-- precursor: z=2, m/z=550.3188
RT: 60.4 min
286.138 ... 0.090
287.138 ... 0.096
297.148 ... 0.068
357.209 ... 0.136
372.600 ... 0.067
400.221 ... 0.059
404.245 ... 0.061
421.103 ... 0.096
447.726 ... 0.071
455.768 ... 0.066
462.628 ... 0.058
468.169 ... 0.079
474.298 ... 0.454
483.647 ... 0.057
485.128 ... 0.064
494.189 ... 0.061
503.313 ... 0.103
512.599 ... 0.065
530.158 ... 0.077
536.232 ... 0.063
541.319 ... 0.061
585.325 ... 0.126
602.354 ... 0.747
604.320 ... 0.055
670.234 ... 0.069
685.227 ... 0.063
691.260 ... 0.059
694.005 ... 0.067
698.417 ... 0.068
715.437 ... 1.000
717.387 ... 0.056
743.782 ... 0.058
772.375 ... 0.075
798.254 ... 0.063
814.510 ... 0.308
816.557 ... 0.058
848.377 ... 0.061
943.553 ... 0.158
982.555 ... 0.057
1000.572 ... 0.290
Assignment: VGEVLQSVLR (99%)
Formula: C48H86N14O15
Theoretical neutral mass: 1098.6397 Da
Mass error: -15.1 ppm
Explained intensity: 60%
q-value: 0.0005
Measured neutral mass: 1098.623 Da
Specificity: one end was not made by the enzyme
Fragment ions:
| m/z | ion |
|---|---|
| 286.14 | b3 |
| 474.30 | y4 |
| 541.32 | precursor-H2O++ |
| 602.35 | y5 |
| 698.42 | y6-NH3 |
| 715.44 | y6 |
| 814.51 | y7 |
| 943.55 | y8 |
| 982.56 | y9-H2O |
| 1000.57 | y9 |

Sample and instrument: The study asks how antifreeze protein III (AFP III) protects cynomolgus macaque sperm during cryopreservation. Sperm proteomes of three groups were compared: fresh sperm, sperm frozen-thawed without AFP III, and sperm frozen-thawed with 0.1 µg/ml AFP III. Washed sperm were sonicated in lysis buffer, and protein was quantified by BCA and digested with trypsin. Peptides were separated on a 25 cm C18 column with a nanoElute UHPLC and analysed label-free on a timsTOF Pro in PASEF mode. The sample: organism: Macaca fascicularis; material: sperm. Cleavage enzyme: trypsin. Source instrument: timsTOF Pro.